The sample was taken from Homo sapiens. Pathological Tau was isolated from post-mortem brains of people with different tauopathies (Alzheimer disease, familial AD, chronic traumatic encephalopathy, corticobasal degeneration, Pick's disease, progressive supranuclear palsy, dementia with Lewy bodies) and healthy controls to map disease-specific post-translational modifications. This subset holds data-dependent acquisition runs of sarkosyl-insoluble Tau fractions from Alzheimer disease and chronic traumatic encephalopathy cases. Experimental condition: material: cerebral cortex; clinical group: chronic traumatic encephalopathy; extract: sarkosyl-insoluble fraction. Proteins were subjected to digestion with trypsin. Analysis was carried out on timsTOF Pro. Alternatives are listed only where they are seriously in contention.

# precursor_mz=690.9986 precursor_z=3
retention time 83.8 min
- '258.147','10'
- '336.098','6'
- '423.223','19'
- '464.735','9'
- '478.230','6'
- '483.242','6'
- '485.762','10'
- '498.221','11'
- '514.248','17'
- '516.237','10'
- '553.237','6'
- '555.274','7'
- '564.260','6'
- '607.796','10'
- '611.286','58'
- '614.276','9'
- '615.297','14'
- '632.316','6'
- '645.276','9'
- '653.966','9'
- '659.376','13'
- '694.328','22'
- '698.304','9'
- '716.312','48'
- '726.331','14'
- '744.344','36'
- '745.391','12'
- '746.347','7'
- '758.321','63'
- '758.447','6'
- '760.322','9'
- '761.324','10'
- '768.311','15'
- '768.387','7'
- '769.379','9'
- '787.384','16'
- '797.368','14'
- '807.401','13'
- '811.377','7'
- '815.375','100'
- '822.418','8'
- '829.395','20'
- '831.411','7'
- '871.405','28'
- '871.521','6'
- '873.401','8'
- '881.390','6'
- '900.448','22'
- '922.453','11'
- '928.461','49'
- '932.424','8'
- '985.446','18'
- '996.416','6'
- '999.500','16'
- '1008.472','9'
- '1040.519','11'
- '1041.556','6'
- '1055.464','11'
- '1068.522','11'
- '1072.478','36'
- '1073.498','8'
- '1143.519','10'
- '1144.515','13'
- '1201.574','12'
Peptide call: VPSTETEALASNLM[+15.9949]GMFEK
Estimated confidence: 98%
Modifications: oxidation on M14; Error: +4.4 ppm; Taxon: Homo sapiens; Measured neutral mass: 2069.974 Da; Residues whose order the peaks leave open: V1-E5, G15-M16, F17-K19
Interpreted peaks:
- y2-18, 258.147
- y3, 423.223
- b5, 514.248
- y5, 611.286
- b6, 615.297
- internal PSTETE, 645.276
- b7-18, 726.331
- b7, 744.344
- y6, 758.321
- a8, 787.384
- b8-18, 797.368
- y7-64, 807.401
- b8, 815.375
- y7, 871.405
- b9, 928.461
- y8, 985.446
- b10, 999.500
- b11-18, 1068.522
- y9, 1072.478
- y10, 1143.519
- y10 M+1, 1144.515